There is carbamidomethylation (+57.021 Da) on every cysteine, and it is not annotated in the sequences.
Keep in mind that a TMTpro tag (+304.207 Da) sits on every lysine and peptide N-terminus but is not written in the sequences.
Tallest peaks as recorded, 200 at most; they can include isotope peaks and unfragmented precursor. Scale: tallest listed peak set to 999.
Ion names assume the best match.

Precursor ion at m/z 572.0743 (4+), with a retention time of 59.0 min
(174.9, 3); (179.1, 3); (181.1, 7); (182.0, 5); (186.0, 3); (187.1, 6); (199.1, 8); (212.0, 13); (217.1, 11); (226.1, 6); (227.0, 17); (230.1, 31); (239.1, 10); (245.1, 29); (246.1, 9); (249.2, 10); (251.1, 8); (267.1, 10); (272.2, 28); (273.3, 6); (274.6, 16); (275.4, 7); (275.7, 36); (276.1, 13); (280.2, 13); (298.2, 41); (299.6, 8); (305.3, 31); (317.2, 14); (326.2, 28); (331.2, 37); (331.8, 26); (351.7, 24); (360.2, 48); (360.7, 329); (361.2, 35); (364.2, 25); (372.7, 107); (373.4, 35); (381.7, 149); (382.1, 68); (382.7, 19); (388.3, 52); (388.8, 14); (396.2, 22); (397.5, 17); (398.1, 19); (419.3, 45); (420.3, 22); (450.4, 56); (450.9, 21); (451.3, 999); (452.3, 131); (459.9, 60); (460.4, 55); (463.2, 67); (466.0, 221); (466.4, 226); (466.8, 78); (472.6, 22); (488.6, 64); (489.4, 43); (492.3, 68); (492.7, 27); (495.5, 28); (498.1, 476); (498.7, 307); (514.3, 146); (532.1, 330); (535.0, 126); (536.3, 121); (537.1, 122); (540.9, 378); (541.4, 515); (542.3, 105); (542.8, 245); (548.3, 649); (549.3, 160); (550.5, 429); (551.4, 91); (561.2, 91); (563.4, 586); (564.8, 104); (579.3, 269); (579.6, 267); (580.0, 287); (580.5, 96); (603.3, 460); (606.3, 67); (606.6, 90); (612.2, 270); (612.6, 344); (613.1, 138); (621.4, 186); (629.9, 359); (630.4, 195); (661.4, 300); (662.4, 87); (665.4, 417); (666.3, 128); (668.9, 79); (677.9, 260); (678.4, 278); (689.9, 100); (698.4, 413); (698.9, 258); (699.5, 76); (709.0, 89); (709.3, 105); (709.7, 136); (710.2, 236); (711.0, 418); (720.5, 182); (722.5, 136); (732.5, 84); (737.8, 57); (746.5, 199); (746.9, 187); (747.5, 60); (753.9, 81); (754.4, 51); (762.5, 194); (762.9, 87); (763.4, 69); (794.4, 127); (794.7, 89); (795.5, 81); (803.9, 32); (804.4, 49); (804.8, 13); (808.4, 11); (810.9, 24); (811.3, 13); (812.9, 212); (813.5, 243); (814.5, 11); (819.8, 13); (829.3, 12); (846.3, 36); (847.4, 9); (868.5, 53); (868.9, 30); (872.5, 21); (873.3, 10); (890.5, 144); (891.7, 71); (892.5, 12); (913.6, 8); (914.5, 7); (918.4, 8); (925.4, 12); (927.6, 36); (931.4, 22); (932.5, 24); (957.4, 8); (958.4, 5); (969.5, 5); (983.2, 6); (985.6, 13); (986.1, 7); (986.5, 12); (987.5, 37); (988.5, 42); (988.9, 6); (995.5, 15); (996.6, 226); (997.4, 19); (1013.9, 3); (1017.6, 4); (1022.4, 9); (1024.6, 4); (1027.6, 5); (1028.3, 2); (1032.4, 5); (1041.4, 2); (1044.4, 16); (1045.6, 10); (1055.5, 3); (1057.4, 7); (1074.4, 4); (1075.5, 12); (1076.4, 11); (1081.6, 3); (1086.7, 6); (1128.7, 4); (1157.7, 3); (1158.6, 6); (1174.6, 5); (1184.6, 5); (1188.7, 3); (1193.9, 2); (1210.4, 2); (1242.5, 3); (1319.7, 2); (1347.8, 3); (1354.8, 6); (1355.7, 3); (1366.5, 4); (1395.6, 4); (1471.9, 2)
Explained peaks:
451.3 y_1
550.5 y_2
275.7 y_2++
665.4 y_3
794.4 y_4
931.4 y_5
579.3 y_7++
629.9 y_8++
698.4 y_9++
762.9 y_10++
812.9 y_11++
419.3 b_1
548.3 b_2
661.4 b_3
890.5 b_5
514.3 b_6++
564.8 b_7++
678.4 b_9++
746.5 b_10++
498.1 b_10+++
810.9 b_11++
541.4 b_11+++
868.5 b_12++
872.5 b_5-H2O
466.4 y_5++ or y_9+++
612.6 b_13+++ or b_8-H2O++
452.3 y_1 isotope
549.3 b_2 isotope
551.4 y_2 isotope
662.4 b_3 isotope
666.3 y_3 isotope
891.7 b_5 isotope
Rank 1: NEITQHTLLHEDVK (99%)
Mods: only the fixed ones
Chemical formula: C88[13C]14H167N23[15N]4O31
Intensity explained: 41%
Backbone bonds with an ion: 12 of 13
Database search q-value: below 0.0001
Taxon: Streptomyces formicae
Observed mass: 2284.268 Da
Order not fixed by the main ion series: none

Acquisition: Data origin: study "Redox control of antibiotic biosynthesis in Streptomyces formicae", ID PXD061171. Derived from Streptomyces formicae. The peptides come from proteins digested with trypsin. Measured on Orbitrap Eclipse (CID). Fragment m/z values are accurate only to about 0.5.